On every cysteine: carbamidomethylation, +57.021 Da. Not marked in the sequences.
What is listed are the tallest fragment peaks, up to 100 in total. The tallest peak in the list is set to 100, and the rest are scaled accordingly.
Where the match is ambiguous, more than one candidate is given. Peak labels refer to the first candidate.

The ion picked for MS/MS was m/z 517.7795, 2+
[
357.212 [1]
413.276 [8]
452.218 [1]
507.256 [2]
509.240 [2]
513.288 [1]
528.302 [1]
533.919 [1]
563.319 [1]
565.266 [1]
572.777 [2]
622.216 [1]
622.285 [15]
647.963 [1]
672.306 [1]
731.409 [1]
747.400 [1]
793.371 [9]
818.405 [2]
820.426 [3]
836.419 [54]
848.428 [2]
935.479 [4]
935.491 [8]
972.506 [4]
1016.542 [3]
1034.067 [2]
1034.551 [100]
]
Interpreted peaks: 507.256 = y5; 622.285 = y6; 836.419 = y7; 935.491 = y8; 413.276 = b3; 528.302 = b4; 818.405 = y7-H2O; 1034.551 = precursor
First choice: VVK(hib)DMATGK (good)
Modifications: hydroxyisobutyrylation on K3; Monoisotopic mass: 1033.5478 Da; Precursor error: -3.2 ppm; Cleavages seen: 4 of 8; Measured neutral mass: 1033.544 Da; Order not shown by the fragments: M5-K9

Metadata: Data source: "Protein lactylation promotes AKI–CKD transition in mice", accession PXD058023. Source species: Mus musculus. Experimental condition: material: kidney. Enzyme used for proteolysis: trypsin. Which instrument? timsTOF Pro. The peak lists were processed by MaxQuant, which moves fragments of known charge to their 1+ m/z.